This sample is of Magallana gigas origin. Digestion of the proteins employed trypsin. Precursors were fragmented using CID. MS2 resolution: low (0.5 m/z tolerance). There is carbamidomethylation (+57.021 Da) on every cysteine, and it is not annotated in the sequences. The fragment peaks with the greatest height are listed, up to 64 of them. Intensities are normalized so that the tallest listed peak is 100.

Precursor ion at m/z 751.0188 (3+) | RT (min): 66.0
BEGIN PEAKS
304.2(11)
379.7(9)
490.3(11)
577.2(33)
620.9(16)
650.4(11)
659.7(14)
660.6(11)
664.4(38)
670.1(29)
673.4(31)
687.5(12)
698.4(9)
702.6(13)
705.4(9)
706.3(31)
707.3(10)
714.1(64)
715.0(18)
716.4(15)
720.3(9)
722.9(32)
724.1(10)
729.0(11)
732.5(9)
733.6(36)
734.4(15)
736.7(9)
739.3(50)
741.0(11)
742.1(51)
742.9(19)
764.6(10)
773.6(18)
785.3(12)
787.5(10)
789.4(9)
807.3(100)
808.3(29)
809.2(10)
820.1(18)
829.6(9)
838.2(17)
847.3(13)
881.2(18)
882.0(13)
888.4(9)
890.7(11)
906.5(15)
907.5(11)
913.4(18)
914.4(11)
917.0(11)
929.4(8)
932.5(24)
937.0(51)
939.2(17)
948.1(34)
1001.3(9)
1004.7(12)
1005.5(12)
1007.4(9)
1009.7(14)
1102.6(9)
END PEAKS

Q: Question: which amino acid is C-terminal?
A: Arginine, R.

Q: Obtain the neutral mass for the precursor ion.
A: Using (m/z − 1.00728) × 3, the mass is 2250.035 Da.

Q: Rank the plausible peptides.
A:
1. DGAIDQNAKPYATVTESADER, probability 99%

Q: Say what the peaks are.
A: 807.3 is y7; 714.1 is b14-H2O++; 664.4 is b13-H2O++; 733.6 is y13++; 948.1 is y17++; 577.2 is y5; 722.9 is b14++; 706.3 is y6; 673.4 is b13++; 808.3 is y7 isotope; 670.1 is y12++ or y18+++; 773.6 is b15++; 913.4 is b9; 906.5 is y8; 1004.7 is y18++; 785.3 is b8; 917.0 is b18++; 890.7 is y16++; 490.3 is y4; 914.4 is b9 isotope; 304.2 is y2; 707.3 is y6 isotope; 888.4 is y8-H2O; 1007.4 is y9

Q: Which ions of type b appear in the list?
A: b8, b9, b13, b14, b15 and b18.

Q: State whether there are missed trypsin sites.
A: No.

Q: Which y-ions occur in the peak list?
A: y2, y4, y5, y6, y7, y8, y9, y13, y16, y17 and y18.

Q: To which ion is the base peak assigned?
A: The ion observed at m/z 807.3 is y7. It represents the last 7 residues (TESADER), charge 1+.